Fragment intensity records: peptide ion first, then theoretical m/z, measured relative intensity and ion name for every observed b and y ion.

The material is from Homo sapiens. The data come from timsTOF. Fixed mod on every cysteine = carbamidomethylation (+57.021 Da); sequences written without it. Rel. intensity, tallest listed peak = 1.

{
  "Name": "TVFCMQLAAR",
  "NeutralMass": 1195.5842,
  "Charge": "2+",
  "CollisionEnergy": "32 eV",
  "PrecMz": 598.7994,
  "x": [201.123, 246.156, 317.193, 348.192, 430.277, 508.222, 558.336, 639.263, 689.376, 767.321, 849.407, 880.406, 951.443, 996.475],
  "i": [0.07, 0.23, 0.22, 0.10, 0.24, 0.16, 0.43, 0.15, 1.00, 0.14, 0.55, 0.03, 0.07, 0.96],
  "ion": ["b2", "y2", "y3", "b3", "y4", "b4", "y5", "b5", "y6", "b6", "y7", "b7", "b8", "y8"]
}

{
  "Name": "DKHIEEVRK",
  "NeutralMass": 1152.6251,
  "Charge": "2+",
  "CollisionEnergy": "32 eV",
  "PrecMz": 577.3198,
  "x": [381.188, 402.282, 494.272, 531.325, 660.367, 752.357, 773.452, 910.510],
  "i": [0.68, 0.62, 0.42, 0.63, 0.93, 0.41, 1.00, 0.19],
  "ion": ["b3", "y3", "b4", "y4", "y5", "b6", "y6", "y7"]
}

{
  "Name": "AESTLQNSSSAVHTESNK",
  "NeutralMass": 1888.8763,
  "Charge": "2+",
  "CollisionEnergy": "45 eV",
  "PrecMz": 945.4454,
  "x": [348.188, 389.167, 477.230, 502.251, 578.278, 630.309, 715.337, 744.352, 814.405, 831.384, 885.442, 972.474, 1005.448, 1059.506, 1146.539, 1260.582],
  "i": [0.80, 0.60, 0.69, 0.54, 0.53, 0.95, 0.92, 0.75, 1.00, 0.26, 0.27, 0.60, 0.70, 0.09, 0.63, 0.28],
  "ion": ["y3", "b4", "y4", "b5", "y5", "b6", "y6", "b7", "y7", "b8", "y8", "y9", "b10", "y10", "y11", "y12"]
}

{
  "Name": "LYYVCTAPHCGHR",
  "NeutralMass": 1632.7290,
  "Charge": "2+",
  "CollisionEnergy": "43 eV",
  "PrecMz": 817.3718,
  "x": [277.155, 369.199, 440.218, 529.230, 539.286, 666.289, 699.317, 763.342, 834.379, 935.426, 968.455, 1095.457, 1194.526, 1357.589],
  "i": [0.48, 0.83, 0.44, 0.81, 0.64, 0.77, 0.38, 1.00, 0.70, 0.57, 0.52, 0.29, 0.45, 0.50],
  "ion": ["b2", "y3", "b3", "y4", "b4", "y5", "b5", "y6", "y7", "y8", "b8", "y9", "y10", "y11"]
}

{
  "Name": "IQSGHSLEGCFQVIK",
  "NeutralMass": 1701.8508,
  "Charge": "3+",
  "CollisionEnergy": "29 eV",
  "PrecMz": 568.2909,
  "x": [242.150, 359.265, 547.289, 610.294, 634.392, 659.335, 722.338, 723.378, 731.361, 778.880, 794.423, 795.391, 851.444, 852.421, 980.487, 1069.473, 1093.571, 1180.603, 1216.542],
  "i": [0.80, 0.34, 0.46, 0.50, 0.54, 1.00, 0.80, 0.50, 0.72, 0.08, 0.37, 0.92, 0.44, 0.15, 0.48, 0.57, 0.09, 0.25, 0.66],
  "ion": ["b2", "y3", "y9^2", "b6", "y5", "y11^2", "b13^2", "b7", "y13^2", "b14^2", "y6", "y14^2", "y7", "b8", "y8", "b10", "y9", "y10", "b11"]
}